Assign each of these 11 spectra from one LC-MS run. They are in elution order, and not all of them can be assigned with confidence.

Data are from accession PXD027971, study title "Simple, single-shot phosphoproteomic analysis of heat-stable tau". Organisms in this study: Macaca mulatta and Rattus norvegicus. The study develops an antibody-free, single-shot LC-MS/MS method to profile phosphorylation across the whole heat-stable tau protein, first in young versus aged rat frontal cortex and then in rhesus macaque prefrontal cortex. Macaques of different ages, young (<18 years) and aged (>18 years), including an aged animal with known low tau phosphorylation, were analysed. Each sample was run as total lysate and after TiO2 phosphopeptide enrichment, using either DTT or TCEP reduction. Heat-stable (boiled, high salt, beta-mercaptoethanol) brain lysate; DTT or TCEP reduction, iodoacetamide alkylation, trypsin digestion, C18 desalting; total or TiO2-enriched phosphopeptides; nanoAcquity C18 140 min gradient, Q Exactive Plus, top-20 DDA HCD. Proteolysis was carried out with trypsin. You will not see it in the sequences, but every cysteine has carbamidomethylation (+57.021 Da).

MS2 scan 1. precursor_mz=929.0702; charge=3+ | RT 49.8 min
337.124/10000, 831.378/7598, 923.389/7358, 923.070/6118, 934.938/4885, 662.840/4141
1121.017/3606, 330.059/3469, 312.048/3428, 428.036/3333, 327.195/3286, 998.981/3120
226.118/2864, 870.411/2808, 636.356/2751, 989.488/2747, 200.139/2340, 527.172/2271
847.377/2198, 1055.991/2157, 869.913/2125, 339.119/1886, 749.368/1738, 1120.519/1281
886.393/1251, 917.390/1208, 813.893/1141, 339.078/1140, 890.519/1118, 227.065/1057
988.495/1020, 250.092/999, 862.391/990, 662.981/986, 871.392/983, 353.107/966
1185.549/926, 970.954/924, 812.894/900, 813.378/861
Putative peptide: EDGNEEDKEN(deam)QGDETQGQQPPQRR
Conf.: tentative
Not ruled out: EDGNEEDKENQ(deam)GDETQGQQPPQRR, speculative; EDGNEEDKENQGDETQGQQ(deam)PPQRR, speculative; EDGNEEDKENQGDETQGQ(deam)QPPQRR, speculative
The doubt is over which residue is modified.
Annotated peaks for the first candidate: 226.118 = int. QP, 227.065 = b_2-H2O, 327.195 = y_5 2+, 527.172 = b_5-H2O, 636.356 = y_5-NH3, 662.840 = y_11 2+, 812.894 = y_14 2+, 870.411 = y_15 2+, 923.070 = precursor-H2O 3+, 923.389 = precursor-NH3 3+, 934.938 = y_16 2+, 998.981 = y_17 2+, 1121.017 = y_19 2+, 1185.549 = y_20 2+

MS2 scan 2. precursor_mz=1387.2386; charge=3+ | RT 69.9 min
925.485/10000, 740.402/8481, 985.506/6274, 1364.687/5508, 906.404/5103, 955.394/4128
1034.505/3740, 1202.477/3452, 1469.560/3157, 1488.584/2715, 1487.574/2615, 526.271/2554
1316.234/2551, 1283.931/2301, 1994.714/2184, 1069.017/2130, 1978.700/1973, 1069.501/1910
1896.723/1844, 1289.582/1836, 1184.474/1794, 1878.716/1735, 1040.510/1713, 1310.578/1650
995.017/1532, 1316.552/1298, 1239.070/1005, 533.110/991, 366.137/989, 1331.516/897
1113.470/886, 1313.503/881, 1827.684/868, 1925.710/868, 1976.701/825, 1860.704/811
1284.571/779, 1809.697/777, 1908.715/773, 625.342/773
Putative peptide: EEVDEDRDVDESS(ph)PQDS(ph)PPSRVS(ph)PVQDGQPPQTAAR
Conf.: fair
Not ruled out: EEVDEDRDVDESS(ph)PQDS(ph)PPS(ph)RVSPVQDGQPPQTAAR, speculative; EEVDEDRDVDES(ph)SPQDS(ph)PPSRVS(ph)PVQDGQPPQTAAR, speculative
The doubt is over which residue is modified.
Annotated peaks for the first candidate: 625.342 = y_6-H2O, 740.402 = y_7, 925.485 = y_9, 985.506 = y_19-H3PO4 2+, 1034.505 = y_19 2+, 1040.510 = y_10, 1069.017 = y_20-H3PO4 2+, 1184.474 = b_10-H2O, 1202.477 = b_10, 1239.070 = y_23-H3PO4 2+, 1313.503 = b_11-H2O, 1331.516 = b_11, 1364.687 = y_13, 1487.574 = b_13-H3PO4, 1488.584 = b_13-H3PO4 13C, 1994.714 = b_17-H3PO4

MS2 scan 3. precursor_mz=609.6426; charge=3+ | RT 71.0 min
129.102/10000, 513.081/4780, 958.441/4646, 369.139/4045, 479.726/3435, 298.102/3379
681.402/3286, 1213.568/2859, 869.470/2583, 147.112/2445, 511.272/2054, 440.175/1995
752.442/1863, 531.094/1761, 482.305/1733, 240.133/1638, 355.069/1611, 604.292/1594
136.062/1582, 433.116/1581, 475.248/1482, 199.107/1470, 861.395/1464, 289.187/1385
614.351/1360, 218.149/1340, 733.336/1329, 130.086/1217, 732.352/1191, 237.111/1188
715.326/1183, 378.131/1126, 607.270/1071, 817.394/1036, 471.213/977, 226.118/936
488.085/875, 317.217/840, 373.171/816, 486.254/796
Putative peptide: KEDLKPSAPQ(deam)QEGEAAK
Conf.: fair
Not ruled out: KEDLKPSAPQQ(deam)EGEAAK, speculative
The doubt is over which residue is modified.
Annotated peaks for the first candidate: 129.102 = y_1-H2O, 130.086 = y_1-NH3, 147.112 = y_1, 218.149 = y_2, 240.133 = b_2-H2O, 289.187 = y_3, 373.171 = b_3, 471.213 = y_9-NH3 2+, 475.248 = y_5, 479.726 = y_9 2+, 486.254 = b_4, 604.292 = y_6, 614.351 = b_5, 715.326 = y_7-NH3, 732.352 = y_7, 861.395 = y_8, 869.470 = b_8, 958.441 = y_9, 1213.568 = y_12

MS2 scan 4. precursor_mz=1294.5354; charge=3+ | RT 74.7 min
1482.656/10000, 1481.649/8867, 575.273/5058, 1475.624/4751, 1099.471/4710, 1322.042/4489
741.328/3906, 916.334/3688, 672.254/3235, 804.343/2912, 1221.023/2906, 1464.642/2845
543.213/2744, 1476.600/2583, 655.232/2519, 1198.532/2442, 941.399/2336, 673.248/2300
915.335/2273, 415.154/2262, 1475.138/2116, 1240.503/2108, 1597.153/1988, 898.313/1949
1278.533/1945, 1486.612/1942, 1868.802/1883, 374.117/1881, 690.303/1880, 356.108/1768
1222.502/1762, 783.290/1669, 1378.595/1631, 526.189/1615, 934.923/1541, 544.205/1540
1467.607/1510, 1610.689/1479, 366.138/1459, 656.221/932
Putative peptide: DQGNQEQDPNISN(deam)GEEEEEKEPGEVGTHNDNQEGK
Conf.: good
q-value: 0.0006
Annotated peaks: 415.154 = b_4, 526.189 = b_5-NH3, 543.213 = b_5, 575.273 = y_5, 655.232 = b_6-NH3, 672.254 = b_6, 690.303 = y_6, 741.328 = y_14 2+, 783.290 = b_7-NH3, 804.343 = y_7, 898.313 = b_8-NH3, 915.335 = b_8, 941.399 = y_8, 1099.471 = y_10, 1198.532 = y_11, 1221.023 = y_22 2+, 1222.502 = b_11-NH3, 1240.503 = b_22-H2O 2+, 1278.533 = y_23 2+, 1322.042 = y_24 2+, 1378.595 = y_25 2+, 1464.642 = y_14-NH3, 1475.138 = y_27-H2O 2+, 1475.624 = y_27-NH3 2+, 1481.649 = y_14, 1482.656 = y_14 13C, 1597.153 = y_29-NH3 2+, 1610.689 = y_15

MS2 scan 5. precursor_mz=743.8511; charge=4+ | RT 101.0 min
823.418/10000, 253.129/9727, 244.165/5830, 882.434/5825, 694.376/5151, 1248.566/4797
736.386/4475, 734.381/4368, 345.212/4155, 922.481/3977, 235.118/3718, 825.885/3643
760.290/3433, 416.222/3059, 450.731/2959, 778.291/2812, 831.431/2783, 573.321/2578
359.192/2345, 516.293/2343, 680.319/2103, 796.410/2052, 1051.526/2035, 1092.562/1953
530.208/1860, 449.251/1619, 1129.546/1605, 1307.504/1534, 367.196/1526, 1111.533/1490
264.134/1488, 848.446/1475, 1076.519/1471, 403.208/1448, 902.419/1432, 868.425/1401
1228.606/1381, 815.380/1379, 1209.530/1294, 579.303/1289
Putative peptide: GDGPGASRPGSTAHPPHAIPNS(ph)PPSTPVPH
Conf.: good
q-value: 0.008
Annotated peaks: 235.118 = y_2-H2O, 253.129 = y_2, 403.208 = int. AHPP, 416.222 = y_8 2+, 449.251 = y_4, 450.731 = y_9-H3PO4 2+, 516.293 = int. PPHAI, 680.319 = b_8-H2O, 734.381 = y_7, 825.885 = b_18 2+, 831.431 = y_8, 882.434 = b_19 2+, 1209.530 = y_11, 1248.566 = b_14

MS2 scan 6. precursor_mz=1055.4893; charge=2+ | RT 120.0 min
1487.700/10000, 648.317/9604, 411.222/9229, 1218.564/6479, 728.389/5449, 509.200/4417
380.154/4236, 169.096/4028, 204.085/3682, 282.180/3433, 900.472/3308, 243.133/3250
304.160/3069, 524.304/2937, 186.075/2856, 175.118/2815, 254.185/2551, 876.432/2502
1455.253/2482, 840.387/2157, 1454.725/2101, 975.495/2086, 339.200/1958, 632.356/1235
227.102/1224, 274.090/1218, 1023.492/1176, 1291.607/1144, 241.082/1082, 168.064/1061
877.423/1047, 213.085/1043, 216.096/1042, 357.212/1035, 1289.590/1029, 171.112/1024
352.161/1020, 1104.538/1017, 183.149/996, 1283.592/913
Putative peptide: S(ph)VIEIPTAPMENVPSTESK at M+1
Conf.: good
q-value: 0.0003
Annotated peaks: 169.096 = b_2-H3PO4, 243.133 = int. IE, 282.180 = b_3-H3PO4, 352.161 = a_3, 380.154 = b_3, 411.222 = b_4-H3PO4, 509.200 = b_4, 524.304 = b_5-H3PO4, 648.317 = y_6, 1218.564 = y_11, 1289.590 = y_12, 1487.700 = y_14

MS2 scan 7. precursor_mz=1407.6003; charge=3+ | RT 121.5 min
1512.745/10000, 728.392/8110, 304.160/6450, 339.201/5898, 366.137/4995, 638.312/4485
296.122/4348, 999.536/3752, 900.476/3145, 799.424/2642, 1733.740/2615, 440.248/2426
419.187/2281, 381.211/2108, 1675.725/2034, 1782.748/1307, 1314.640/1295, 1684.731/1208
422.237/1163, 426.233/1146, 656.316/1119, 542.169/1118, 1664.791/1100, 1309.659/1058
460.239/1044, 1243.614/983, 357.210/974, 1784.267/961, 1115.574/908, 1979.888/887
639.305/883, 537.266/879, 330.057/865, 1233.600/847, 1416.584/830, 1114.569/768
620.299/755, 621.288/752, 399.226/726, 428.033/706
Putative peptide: ESPLQTPAEDGS(ph)EELGSETSDAKST(ph)PTAEDVTAPLVDER at M+2
Conf.: speculative
Not ruled out: ESPLQTPAEDGSEELGS(ph)ETSDAKST(ph)PTAEDVTAPLVDER at M+2, speculative; ESPLQTPAEDGSEELGSETS(ph)DAKST(ph)PTAEDVTAPLVDER at M+2, speculative; ESPLQTPAEDGSEELGSETSDAKS(ph)T(ph)PTAEDVTAPLVDER at M+2, speculative
The doubt is over which residue is modified.
Annotated peaks for the first candidate: 296.122 = b_3-H2O, 304.160 = y_2, 339.201 = int. PLQ, 419.187 = y_3, 426.233 = int. SPLQ, 440.248 = int. PLQT, 537.266 = b_5-H2O, 638.312 = b_6-H2O, 639.305 = b_6-NH3, 656.316 = b_6, 728.392 = y_6, 799.424 = y_7, 900.476 = y_8, 999.536 = y_9, 1114.569 = y_10, 1115.574 = y_10 13C, 1243.614 = y_11, 1314.640 = y_12, 1512.745 = y_14, 1675.725 = y_15-H2O, 1684.731 = y_32-H3PO4 2+, 1733.740 = y_32 2+, 1979.888 = y_18

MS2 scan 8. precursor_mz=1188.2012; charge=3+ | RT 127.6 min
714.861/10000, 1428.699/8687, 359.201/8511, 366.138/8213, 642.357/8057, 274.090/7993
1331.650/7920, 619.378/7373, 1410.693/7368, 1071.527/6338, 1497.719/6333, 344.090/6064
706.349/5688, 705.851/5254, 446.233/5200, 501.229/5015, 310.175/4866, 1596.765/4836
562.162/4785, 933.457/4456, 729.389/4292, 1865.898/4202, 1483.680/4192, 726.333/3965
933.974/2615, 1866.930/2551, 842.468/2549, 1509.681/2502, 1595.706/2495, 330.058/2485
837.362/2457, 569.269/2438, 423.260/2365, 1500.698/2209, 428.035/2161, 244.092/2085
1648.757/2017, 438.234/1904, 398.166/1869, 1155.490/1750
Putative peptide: SSPGLYTS(ph)PGQDSLQPTAVS(ph)PPYGGDISPVSPSR at M+1
Conf.: tentative
Not ruled out: SS(ph)PGLYTSPGQDSLQPTAVS(ph)PPYGGDISPVSPSR at M+1, speculative; SSPGLYTSPGQDS(ph)LQPTAVS(ph)PPYGGDISPVSPSR at M+1, speculative; SSPGLYT(ph)SPGQDSLQPTAVS(ph)PPYGGDISPVSPSR at M+1, speculative
The doubt is over which residue is modified.
Annotated peaks for the first candidate: 244.092 = int. QD, 359.201 = y_3, 398.166 = int. PGQD, 446.233 = y_4, 642.357 = y_6, 705.851 = y_14-H2O 2+, 706.349 = b_7, 714.861 = y_14 2+, 729.389 = y_7, 842.468 = y_8, 933.457 = y_19-H3PO4 2+, 1071.527 = y_11, 1155.490 = b_11, 1331.650 = y_13, 1410.693 = y_14-H2O, 1428.699 = y_14, 1497.719 = y_15-H3PO4, 1500.698 = b_15-H3PO4, 1595.706 = y_15, 1596.765 = y_31-H3PO4 2+

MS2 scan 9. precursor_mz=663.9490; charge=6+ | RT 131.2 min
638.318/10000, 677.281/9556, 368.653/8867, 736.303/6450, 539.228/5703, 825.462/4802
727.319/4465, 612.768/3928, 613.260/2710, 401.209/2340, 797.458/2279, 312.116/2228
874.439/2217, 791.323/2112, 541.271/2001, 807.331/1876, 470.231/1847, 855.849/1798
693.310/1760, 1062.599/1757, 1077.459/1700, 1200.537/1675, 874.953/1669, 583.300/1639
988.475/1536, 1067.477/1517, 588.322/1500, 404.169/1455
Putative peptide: RPSPHDEEEFEVEEAAEAQAEPKDGS(ph)PEAPAS(ph)PER at M+1
Conf.: good
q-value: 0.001
Annotated peaks: 368.653 = y_6 2+, 401.209 = y_3, 404.169 = y_7 2+, 470.231 = y_4-H3PO4, 539.228 = b_9 2+, 541.271 = y_5-H3PO4, 612.768 = b_10 2+, 638.318 = y_6-H3PO4, 677.281 = b_11 2+, 736.303 = y_6, 791.323 = b_13 2+, 807.331 = y_7, 855.849 = b_14 2+, 1077.459 = b_9

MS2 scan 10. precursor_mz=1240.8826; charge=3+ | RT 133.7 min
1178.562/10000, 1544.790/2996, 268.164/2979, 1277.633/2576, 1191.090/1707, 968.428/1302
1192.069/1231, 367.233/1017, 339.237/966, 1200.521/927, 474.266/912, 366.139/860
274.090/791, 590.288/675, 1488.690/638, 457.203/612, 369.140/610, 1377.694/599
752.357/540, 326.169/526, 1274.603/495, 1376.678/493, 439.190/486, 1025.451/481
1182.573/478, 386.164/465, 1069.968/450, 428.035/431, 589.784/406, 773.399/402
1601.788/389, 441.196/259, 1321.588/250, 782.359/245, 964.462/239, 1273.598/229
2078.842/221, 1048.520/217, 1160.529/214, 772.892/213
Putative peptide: QEQAPVEDAGPAGANEDDS(ph)DVPAVVPLSEYDAVER at M+1
Conf.: fair
Not ruled out: QEQAPVEDAGPAGAN(deam)EDDS(ph)DVPAVVPLSEYDAVER, speculative
A deamidated peptide is hard to tell from a heavier isotope of the unmodified one.
Annotated peaks for the first candidate: 268.164 = int. APV, 326.169 = int. PVE, 367.233 = int. VPAV, 369.140 = b_3-NH3, 386.164 = b_3, 439.190 = b_4-H2O, 441.196 = y_7 2+, 457.203 = b_4, 474.266 = y_4, 589.784 = y_10 2+, 590.288 = y_10 2+ 13C, 752.357 = y_6, 772.892 = y_14 2+, 773.399 = y_14 2+ 13C, 782.359 = b_7, 968.428 = b_9, 1025.451 = b_10, 1069.968 = y_19-NH3 2+, 1178.562 = y_10, 1277.633 = y_11, 1321.588 = b_14, 1376.678 = y_12, 1544.790 = y_14

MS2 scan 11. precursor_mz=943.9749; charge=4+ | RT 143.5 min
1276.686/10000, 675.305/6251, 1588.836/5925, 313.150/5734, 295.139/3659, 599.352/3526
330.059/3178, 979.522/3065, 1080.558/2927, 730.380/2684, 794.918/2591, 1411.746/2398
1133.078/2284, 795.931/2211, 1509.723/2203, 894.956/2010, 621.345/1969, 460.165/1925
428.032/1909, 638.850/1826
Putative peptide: YEPLQVT(ph)PPPPPLPSQYAQPSQPVTSASLHIHSK at M+1
Conf.: speculative
Not ruled out: YEPLQVT(ph)PPPPPLPSQYAQ(deam)PSQPVTSASLHIHSK, speculative; YEPLQVTPPPPPLPS(ph)QYAQPSQPVTSASLHIHSK at M+1, speculative
Annotated peaks for the first candidate: 295.139 = int. PSQ-H2O, 313.150 = int. PSQ, 599.352 = int. PPPPPL, 621.345 = y_5, 638.850 = y_12 2+, 675.305 = int. PSQYAQ, 730.380 = b_6, 794.918 = y_15 2+, 979.522 = y_9, 1080.558 = y_10, 1276.686 = y_12, 1411.746 = b_13-H3PO4, 1509.723 = b_13, 1588.836 = y_15